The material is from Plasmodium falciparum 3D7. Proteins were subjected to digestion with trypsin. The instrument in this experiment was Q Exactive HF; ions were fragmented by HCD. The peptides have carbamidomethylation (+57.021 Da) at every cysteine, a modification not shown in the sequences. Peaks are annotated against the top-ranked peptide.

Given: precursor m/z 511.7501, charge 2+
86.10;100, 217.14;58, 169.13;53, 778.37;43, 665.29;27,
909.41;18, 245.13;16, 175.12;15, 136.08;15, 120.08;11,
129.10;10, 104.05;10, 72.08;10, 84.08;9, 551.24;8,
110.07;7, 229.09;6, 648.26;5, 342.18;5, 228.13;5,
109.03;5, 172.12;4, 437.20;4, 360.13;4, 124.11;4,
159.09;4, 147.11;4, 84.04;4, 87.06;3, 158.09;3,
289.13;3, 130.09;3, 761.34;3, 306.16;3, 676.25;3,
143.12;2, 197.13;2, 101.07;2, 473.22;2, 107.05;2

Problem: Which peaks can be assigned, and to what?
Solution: 175.12 is y1+ | 306.16 is y2+ | 437.20 is y3+ | 551.24 is y4+ | 665.29 is y5+ | 778.37 is y6+ | 909.41 is y7+ | 245.13 is b2+ | 158.09 is y1-NH3+ | 289.13 is y2-NH3+ | 648.26 is y5-NH3+ | 761.34 is y6-NH3+ | 217.14 is a2+ | 228.13 is int(IN) | 229.09 is int(NN) | 342.18 is int(INN) | 360.13 is int(NNM) | 473.22 is int(MINN) | 86.10 is imm(L/I) | 87.06 is imm(N) | 104.05 is imm(M)

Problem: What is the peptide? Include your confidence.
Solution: IMINNMMR
Reliability: 0.99
Alternative assignments: none